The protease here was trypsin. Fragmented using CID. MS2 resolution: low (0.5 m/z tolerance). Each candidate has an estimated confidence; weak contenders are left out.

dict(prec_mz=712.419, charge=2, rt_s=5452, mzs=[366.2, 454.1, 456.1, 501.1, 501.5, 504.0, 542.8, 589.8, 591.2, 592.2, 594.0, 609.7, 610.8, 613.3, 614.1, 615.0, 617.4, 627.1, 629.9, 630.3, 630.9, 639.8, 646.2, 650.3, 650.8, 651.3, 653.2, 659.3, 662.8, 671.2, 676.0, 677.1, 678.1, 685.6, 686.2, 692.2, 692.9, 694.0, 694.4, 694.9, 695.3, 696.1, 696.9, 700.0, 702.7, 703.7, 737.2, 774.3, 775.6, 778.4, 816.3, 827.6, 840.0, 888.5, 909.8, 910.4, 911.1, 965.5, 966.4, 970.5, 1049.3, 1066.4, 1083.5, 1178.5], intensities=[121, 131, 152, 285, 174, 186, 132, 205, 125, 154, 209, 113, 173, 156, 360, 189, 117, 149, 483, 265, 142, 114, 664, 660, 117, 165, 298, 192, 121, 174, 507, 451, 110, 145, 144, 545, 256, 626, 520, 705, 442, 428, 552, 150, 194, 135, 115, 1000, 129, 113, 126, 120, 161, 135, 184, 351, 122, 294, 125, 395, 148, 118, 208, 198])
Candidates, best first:
- QLVLPVPAFNVIN (confidence 98%)
Modifications: none; Formula: C68H110N16O17; Theoretical neutral mass: 1422.8235 Da; Share of listed intensity explained: 17%; Cleavages seen: 4 of 12; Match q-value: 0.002; Observed mass: 1422.823 Da; Specificity: one end was not made by the enzyme; Order taken from the database: Q1-V3, P5-V6, P7-F9, N10-N13
Ion assignments: b4 454.1, b6 650.3, y7 774.3, b9 965.5, b9 isotope 966.4, y9 970.5, y10 1083.5